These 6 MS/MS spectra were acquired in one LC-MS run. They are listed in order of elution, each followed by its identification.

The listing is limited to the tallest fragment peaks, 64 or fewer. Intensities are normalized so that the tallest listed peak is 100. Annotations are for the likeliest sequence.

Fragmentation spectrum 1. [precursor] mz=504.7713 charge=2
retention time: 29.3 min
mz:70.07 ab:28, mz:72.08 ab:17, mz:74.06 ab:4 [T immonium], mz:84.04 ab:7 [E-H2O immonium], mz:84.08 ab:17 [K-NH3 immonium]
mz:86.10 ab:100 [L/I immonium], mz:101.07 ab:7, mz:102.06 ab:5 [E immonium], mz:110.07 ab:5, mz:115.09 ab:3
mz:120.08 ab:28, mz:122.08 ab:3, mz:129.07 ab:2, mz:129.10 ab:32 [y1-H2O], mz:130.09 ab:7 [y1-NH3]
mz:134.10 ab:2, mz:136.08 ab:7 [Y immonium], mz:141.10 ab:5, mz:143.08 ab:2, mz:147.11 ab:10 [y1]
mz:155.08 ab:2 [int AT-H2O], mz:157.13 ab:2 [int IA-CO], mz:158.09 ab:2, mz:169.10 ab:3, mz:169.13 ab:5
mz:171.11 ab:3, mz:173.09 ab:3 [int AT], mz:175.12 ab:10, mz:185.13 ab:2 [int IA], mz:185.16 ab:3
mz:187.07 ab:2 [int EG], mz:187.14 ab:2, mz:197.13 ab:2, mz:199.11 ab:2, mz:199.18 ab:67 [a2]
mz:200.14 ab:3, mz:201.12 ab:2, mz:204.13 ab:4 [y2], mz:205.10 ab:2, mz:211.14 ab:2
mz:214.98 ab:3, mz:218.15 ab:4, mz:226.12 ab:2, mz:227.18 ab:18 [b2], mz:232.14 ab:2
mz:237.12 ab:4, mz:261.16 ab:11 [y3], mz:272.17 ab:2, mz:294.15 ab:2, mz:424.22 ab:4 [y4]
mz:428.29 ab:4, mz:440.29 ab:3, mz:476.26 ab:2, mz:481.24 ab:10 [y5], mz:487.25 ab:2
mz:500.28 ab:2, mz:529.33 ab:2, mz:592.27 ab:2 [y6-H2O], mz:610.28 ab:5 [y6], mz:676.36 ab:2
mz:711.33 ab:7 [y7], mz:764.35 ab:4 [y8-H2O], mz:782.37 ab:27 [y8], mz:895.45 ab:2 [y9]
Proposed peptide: LIATEGYGGK
Confidence: near certain, 99%
Precursor error: -0.7 ppm | Matched intensity: 67% | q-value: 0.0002

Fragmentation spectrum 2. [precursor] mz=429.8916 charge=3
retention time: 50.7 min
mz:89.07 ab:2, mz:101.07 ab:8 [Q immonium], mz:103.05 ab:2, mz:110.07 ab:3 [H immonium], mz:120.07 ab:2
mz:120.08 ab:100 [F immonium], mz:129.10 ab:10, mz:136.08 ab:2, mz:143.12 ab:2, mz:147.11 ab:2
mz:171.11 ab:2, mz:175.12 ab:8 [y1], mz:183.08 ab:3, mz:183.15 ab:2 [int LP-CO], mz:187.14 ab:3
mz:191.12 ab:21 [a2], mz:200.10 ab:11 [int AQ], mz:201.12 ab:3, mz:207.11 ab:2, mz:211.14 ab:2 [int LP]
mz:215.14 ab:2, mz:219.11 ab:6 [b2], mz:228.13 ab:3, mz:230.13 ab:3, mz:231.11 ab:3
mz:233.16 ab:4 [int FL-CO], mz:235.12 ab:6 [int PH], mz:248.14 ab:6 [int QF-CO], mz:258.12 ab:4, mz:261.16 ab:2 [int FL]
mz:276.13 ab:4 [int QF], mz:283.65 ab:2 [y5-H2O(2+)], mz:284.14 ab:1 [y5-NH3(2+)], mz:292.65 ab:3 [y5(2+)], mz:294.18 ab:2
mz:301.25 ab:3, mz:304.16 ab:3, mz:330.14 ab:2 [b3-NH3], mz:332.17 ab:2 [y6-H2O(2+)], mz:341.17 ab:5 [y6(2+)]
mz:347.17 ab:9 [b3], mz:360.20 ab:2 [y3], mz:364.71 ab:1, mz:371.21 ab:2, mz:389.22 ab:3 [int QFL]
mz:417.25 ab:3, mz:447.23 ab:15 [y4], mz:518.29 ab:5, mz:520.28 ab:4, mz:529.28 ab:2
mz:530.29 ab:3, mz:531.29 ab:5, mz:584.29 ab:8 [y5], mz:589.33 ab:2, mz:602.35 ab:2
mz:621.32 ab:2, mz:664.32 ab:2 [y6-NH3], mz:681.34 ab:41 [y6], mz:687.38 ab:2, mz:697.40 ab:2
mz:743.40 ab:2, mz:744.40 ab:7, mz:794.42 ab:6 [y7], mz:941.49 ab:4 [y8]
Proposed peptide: FAQFLPHSQGR
Confidence: near certain, 99%
Precursor error: +0.7 ppm | Matched intensity: 74% | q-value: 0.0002

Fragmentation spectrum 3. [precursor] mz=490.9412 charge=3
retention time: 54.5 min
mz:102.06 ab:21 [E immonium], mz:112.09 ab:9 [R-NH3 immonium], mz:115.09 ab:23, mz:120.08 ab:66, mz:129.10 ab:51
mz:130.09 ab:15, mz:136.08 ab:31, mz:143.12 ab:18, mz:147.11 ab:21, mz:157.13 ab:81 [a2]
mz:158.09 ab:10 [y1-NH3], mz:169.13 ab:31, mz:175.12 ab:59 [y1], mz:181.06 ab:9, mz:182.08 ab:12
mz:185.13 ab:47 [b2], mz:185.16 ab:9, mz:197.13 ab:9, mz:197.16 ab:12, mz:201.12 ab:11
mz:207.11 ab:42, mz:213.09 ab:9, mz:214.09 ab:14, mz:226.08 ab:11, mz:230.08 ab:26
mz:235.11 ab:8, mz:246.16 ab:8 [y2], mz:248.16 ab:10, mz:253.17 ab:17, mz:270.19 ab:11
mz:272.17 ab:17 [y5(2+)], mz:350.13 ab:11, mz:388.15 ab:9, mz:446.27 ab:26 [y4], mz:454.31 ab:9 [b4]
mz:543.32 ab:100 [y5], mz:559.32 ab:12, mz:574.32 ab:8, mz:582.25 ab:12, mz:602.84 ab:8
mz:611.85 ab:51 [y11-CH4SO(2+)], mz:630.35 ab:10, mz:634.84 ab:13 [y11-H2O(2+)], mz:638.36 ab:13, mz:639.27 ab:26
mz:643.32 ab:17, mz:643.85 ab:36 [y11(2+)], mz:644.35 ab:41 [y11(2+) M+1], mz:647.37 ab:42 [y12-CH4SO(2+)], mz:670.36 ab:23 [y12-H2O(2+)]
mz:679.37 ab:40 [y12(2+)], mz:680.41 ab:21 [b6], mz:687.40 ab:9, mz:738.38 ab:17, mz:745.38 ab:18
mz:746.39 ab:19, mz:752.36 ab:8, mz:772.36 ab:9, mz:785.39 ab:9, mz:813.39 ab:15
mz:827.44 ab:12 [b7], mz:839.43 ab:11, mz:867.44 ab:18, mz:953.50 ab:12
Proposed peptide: LALRPEM[Oxidation]TPSLAR
Confidence: near certain, 99%
Precursor error: -0.5 ppm | Matched intensity: 48% | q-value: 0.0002

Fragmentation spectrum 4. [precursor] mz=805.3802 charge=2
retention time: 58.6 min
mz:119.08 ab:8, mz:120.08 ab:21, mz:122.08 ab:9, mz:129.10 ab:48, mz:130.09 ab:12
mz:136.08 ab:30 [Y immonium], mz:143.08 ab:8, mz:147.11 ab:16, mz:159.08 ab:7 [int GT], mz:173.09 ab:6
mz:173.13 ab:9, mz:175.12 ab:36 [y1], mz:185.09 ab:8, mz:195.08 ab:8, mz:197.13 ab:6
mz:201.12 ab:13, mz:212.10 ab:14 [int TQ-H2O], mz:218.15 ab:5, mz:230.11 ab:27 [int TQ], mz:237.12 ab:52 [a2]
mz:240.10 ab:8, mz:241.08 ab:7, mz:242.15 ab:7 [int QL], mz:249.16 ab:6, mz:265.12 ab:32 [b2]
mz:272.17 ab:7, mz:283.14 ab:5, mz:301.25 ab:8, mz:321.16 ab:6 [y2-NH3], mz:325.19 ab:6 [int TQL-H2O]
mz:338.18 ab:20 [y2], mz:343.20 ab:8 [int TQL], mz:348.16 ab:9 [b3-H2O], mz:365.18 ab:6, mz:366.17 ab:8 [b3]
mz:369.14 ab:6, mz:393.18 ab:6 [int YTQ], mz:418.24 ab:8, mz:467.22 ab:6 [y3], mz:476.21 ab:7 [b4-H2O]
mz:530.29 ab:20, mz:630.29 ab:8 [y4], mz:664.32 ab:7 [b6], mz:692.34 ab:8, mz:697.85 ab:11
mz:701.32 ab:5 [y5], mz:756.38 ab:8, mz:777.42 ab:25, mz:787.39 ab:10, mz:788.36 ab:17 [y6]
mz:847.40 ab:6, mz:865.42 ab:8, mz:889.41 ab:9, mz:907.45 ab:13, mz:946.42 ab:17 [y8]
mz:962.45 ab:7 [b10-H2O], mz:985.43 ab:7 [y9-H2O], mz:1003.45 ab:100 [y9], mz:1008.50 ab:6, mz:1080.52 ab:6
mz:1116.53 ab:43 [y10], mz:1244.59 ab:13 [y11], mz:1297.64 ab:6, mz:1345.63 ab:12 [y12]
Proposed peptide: TYTQLGGTSAYEYR
Confidence: near certain, 99%
Precursor error: +2.4 ppm | Matched intensity: 58% | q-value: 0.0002

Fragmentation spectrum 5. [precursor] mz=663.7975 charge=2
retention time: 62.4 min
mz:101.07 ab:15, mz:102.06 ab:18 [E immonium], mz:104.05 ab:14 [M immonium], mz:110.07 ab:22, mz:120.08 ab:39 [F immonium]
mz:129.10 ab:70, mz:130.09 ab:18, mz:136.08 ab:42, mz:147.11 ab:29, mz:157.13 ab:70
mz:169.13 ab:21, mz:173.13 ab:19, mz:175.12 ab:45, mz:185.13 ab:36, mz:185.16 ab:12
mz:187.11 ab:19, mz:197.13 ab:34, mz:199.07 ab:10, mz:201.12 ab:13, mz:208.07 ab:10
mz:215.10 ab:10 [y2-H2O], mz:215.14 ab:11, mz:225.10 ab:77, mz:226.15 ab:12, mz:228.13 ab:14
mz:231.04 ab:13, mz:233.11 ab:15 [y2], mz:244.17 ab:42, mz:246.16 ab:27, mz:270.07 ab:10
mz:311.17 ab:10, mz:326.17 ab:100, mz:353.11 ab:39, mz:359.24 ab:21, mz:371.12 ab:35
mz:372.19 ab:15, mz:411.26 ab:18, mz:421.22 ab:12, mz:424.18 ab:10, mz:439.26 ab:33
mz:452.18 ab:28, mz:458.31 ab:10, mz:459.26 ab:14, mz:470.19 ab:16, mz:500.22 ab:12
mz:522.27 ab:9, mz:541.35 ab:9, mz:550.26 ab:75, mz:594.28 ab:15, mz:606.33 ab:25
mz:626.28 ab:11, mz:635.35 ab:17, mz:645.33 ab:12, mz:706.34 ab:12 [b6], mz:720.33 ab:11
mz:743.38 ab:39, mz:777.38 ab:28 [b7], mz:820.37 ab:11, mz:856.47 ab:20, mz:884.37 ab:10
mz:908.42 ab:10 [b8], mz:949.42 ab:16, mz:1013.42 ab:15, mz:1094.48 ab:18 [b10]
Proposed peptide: FSEKDVAMADVD
Confidence: very likely, 90%
Precursor error: -0.4 ppm | Matched intensity: 11% | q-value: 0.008

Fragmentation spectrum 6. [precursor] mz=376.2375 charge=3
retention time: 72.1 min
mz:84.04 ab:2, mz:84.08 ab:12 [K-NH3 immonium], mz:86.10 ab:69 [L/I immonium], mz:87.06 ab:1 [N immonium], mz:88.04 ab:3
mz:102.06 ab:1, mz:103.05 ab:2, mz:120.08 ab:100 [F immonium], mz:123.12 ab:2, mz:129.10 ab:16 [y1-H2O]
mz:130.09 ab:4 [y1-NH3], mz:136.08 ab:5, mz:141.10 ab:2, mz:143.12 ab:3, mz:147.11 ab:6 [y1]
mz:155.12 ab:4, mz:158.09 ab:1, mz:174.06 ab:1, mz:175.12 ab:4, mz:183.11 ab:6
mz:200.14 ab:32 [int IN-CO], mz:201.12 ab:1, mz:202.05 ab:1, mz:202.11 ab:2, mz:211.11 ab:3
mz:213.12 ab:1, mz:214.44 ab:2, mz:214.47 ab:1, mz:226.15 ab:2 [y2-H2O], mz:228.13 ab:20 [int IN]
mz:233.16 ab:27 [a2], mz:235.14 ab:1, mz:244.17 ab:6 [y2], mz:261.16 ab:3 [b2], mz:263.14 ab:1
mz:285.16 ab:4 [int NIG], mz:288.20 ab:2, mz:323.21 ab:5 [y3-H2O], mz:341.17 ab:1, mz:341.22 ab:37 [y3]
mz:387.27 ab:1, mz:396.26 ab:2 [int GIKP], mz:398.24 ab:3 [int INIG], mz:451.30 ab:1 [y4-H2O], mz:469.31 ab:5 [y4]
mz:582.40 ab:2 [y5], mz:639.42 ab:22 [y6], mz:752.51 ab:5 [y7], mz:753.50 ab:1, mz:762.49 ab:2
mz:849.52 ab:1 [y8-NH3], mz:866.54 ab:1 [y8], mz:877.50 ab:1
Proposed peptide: FINIGIKPPK
Confidence: near certain, 99%
Precursor error: -0.3 ppm | Matched intensity: 87% | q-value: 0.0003

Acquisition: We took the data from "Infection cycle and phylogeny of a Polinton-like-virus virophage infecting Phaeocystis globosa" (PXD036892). Experimental condition: method: Q Exactive HF. Protease for the digest: trypsin. These are HCD spectra.